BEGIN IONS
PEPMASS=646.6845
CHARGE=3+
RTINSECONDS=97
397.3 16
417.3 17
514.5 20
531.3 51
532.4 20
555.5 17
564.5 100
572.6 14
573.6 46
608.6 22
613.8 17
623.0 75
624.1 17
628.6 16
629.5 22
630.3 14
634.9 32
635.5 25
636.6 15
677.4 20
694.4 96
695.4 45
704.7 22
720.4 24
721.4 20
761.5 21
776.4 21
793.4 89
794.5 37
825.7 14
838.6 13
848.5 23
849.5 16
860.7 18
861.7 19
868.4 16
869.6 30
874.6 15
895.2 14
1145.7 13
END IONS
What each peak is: [(417.3, "y3"), (531.3, "y4"), (694.4, "y5"), (793.4, "y6"), (397.3, "y6++"), (869.6, "y15++"), (874.6, "b8"), (1145.7, "b11"), (573.6, "b11++"), (623.0, "b12++"), (704.7, "b13++"), (825.7, "b15++"), (677.4, "y5-NH3"), (776.4, "y6-NH3"), (860.7, "y15-H2O++"), (564.5, "b11-H2O++"), (761.5, "b7 or b14++"), (532.4, "y4 13C"), (695.4, "y5 13C"), (794.5, "y6 13C")]
Shortlist:
1) LSLW[Trp->Kynurenin]SGLLATVVYNQNR [35%]
2) none of these [65%]
Measured neutral mass: 1937.032 Da

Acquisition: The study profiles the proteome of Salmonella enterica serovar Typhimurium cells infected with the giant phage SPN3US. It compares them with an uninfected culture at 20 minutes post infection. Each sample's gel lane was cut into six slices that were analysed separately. Digestion: trypsin. Spectra from LTQ Orbitrap Velos. Fragment tolerance: 0.5 m/z.